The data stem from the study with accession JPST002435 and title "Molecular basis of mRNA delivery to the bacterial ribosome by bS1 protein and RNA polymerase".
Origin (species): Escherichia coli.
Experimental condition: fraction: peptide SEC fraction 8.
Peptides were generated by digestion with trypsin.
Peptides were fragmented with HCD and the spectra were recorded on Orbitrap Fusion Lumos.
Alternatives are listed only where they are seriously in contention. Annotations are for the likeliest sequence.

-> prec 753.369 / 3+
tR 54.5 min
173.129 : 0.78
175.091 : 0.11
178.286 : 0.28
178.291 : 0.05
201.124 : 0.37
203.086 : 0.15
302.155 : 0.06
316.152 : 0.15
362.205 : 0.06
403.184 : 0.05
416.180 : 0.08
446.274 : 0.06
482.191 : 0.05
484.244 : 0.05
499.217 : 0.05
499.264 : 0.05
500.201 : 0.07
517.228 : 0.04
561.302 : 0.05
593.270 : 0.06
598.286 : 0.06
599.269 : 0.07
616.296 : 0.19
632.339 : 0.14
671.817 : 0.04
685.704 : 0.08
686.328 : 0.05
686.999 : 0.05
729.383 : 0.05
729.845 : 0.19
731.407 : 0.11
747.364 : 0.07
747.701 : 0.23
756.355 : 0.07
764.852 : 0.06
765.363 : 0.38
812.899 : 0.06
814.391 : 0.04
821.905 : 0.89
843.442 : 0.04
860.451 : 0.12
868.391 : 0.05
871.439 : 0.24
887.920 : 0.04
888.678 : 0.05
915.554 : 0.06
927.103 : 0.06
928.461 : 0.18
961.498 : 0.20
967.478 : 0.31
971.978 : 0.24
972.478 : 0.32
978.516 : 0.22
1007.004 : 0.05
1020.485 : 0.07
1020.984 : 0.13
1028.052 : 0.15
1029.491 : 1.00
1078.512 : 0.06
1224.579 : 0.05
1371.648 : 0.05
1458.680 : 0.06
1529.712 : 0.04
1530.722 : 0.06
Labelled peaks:
mz,ion
173.129,a2
201.124,b2
316.152,b3
362.205,y4
403.184,b4
416.180,internal DSNV
484.244,y9++
499.217,b5-H2O
499.264,y5
500.201,b5-NH3
517.228,b5
598.286,b6-H2O
599.269,b6-NH3
616.296,b6
686.328,y12++
729.383,b7
729.845,y13++
747.364,precursor-H2O+++
756.355,y14-H2O++
765.363,y14++
812.899,y15-H2O++
821.905,y15++
871.439,y16++
928.461,y17++
967.478,y9
971.978,y18++
972.478,y18++ isotope
1020.485,y19-H2O++
1020.984,y19-NH3++
1029.491,y19++
1078.512,y10-NH3
1224.579,y11
1371.648,y12
1458.680,y13
1529.712,y14
1530.722,y14 isotope
Candidate peptides: {"SLDSNVIASFEQPFSHHGGTK": "99%"}
Molecular formula: C99H148N28O33; Monoisotopic mass: 2257.0764 Da; Bonds covered: 12 of 20; Protein match: Phosphogluconate dehydratase (edd, P0ADF7); Neutral mass: 2257.085 Da
Further peaks fit a co-eluting peptide: FAHSNGQLNDTLTEVADGTLR, 3+, precursor 753.71. Ions: y4 446.274, y5 561.302, y6 632.339, y7 731.407, y8 860.451, y9 961.498